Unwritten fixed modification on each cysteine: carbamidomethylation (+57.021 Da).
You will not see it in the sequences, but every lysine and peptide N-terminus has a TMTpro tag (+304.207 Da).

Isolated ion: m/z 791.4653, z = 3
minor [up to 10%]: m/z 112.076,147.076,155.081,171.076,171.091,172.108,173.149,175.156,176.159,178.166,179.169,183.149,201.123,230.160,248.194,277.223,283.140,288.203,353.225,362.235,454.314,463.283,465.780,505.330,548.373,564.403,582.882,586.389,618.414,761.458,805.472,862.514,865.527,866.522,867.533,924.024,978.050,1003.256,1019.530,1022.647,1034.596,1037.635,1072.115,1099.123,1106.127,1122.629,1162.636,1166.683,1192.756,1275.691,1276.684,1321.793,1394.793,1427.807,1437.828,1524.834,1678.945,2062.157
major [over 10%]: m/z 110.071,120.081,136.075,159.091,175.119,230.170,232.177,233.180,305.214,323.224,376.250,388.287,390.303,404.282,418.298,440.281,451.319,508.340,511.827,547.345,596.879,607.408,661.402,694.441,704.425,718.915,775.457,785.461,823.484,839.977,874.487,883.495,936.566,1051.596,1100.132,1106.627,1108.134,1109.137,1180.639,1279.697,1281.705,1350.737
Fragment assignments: 508.34 y2; 718.92 b8(2+); 451.32 y1; 305.21 whole tag; 694.44 y4; 839.98 b10(2+); 511.83 b4(2+); 418.30 b1; 936.57 y6; 775.46 b9(2+); 823.48 y5; 607.41 y3; 874.49 b11-18(2+); 883.50 b11(2+); 596.88 b6(2+); 547.35 b5(2+); 1180.64 y8; 1350.74 y10; 1051.60 y7; 1279.70 y9; 390.30 a1; 661.40 b7(2+); 785.46 precursor-18(3+); 978.05 y13(2+); 805.47 y5-18; 1678.95 b10; 924.02 b12-18(2+); 454.31 b3(2+); 1022.65 b4; 1321.79 b7; 1192.76 b6
Best candidate: LGKDAVEDLESVGK [99%]
Mods: only the fixed ones; Theoretical neutral mass: 2371.3780 Da; Precursor mass error: -1.7 ppm; Cleavages seen: 12 of 13; Organism: Homo sapiens; Observed mass: 2371.374 Da; Order not fixed by the main ion series: G2-K3

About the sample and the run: Source species: Homo sapiens. Peptides were produced with trypsin as the protease. Fragmentation: HCD; instrument: Orbitrap Exploris 480.